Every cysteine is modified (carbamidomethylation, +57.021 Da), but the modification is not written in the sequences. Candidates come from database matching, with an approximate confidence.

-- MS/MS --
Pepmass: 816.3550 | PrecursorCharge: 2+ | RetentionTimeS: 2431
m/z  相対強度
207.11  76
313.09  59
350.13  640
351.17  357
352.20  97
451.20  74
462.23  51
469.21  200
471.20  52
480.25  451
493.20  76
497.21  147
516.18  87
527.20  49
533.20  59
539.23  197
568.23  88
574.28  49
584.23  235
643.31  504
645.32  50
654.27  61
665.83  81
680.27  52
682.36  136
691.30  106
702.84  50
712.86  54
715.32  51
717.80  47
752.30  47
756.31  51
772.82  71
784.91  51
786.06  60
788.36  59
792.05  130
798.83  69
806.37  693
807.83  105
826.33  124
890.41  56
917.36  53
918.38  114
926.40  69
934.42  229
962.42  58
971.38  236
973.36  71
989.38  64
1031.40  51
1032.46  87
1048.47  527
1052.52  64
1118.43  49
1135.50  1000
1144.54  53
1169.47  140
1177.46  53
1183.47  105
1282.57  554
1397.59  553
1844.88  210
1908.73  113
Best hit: SFDFSNQYYEFGK
Estimated confidence: 0.99
Modifications: none; Molecular formula: C77H98N16O24; Intensity explained: 62%; Order not fixed by the main ion series: S1-F2, E10-K13
Assigned peaks:
a2	207.11
b3	350.13
y4-H2O	462.23
y4	480.25
internal SNQY	493.20
b4	497.21
b5	584.23
y5	643.31
b6-H2O	680.27
y6-H2O	788.36
y6	806.37
prec-NH3 2+	807.83
b7	826.33
y7	934.42
b8-H2O	971.38
y8	1048.47
y9	1135.50
y10	1282.57
y11	1397.59

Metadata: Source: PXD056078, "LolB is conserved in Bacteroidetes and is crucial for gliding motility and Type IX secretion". Sample species: Flavobacterium johnsoniae. Proteins were subjected to digestion with trypsin. Measurements were performed with timsTOF Pro as the instrument.